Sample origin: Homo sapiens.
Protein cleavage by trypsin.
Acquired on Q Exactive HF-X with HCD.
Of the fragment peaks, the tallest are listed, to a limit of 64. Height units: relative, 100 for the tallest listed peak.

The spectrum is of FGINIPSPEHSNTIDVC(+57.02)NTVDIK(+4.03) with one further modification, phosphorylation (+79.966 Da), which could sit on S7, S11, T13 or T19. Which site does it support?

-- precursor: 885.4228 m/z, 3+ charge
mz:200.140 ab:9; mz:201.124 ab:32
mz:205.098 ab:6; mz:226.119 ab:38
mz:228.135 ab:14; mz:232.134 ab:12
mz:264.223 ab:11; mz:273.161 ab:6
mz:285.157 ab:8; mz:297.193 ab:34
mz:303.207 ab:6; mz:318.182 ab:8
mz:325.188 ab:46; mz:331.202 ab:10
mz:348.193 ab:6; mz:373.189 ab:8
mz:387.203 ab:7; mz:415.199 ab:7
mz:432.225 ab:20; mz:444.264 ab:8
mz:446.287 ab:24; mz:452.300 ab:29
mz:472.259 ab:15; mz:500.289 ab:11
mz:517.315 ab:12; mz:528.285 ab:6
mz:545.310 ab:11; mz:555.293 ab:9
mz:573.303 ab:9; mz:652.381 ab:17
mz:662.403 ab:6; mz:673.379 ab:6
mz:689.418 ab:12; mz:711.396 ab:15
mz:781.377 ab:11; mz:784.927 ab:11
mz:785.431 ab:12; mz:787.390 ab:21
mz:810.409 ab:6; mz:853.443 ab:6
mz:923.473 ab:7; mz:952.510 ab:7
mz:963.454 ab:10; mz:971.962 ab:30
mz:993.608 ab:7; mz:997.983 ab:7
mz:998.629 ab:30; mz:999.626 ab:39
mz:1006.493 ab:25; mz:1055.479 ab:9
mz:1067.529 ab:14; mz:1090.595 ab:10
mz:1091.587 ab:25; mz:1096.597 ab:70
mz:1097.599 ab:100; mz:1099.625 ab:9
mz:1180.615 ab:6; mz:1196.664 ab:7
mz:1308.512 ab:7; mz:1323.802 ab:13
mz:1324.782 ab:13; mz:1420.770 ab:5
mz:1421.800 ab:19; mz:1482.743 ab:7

The residue carrying it is S7: FGINIPS(+79.97)PEHSNTIDVC(+57.02)NTVDIK(+4.03). Localization to S7 is in line with y14++ at 810.409 and y13+ at 1482.743; localization to S11 is not. S7, not T13, is consistent with y14++ at 810.409 and y13+ at 1482.743. With the modification on S7 there is a fit to y8+ at 952.510, y9+ at 1067.529 and y13+ at 1482.743; with it on T19 there is not.

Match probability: 98%
Peaks accounted for: y2+ = 264.22, y7+ = 853.44, y8+ = 952.51, y9+ = 1067.53, y10+ = 1180.62, y13+ = 1482.74, y14++ = 810.41, y18++ = 1055.48, b2+ = 205.10, b3+ = 318.18, b4+ = 432.23, b5+ = 545.31, y18-H3PO4++ = 1006.49, b4-NH3+ = 415.20, b5-NH3+ = 528.29, a5+ = 517.32